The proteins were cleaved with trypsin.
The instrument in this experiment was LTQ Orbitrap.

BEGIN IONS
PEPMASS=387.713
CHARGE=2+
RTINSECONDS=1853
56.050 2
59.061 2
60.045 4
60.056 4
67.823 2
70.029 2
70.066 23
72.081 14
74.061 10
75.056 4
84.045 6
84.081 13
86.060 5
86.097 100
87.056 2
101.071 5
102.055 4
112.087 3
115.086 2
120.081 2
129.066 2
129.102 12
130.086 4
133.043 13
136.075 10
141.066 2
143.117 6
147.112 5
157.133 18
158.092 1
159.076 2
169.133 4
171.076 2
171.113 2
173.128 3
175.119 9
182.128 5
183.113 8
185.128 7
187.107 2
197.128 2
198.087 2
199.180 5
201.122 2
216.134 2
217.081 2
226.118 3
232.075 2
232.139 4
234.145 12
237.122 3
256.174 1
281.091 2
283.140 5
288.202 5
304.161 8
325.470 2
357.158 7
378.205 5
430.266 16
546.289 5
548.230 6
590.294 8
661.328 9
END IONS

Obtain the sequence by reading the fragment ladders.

For the precursor at m/z 387.713 in charge state 2+, the neutral mass is 773.411 Da.

y series, read from the C-terminus, starting from water plus a proton (19.018):
y1 147.112: +128.094 = K
y2 234.145: +87.033 = S
y4 430.266: +196.121 = tentatively P + V, order unknown
y5 590.294: +160.028 = C(+57.02)
y6 661.328: +71.034 = A
What is left from the last y ion to MH+: 113.09 = L/I

The steps fix LAC[Carbamidomethyl][196.121 Da]SK, where a mass stands for residues that they leave open. L is written for L/I.

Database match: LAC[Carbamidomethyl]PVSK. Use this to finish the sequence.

Gap 196.121 -> PV (196.121)
Calculated mass 773.411 Da; observed 773.411 Da.

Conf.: high
Annotated peaks:
147.112  y1
234.145  y2
430.266  y4
590.294  y5
661.328  y6
185.128  b2
129.102  y1-H2O
130.086  y1-NH3
216.134  y2-H2O
157.133  a2
169.133  internal-PV-CO
187.107  internal-VS
197.128  internal-PV
232.075  internal-AC[Carbamidomethyl]
357.158  internal-C[Carbamidomethyl]PV
60.045  immonium S
70.066  immonium P
72.081  immonium V
84.081  immonium K-NH3
86.097  immonium L/I
133.043  immonium C(cam)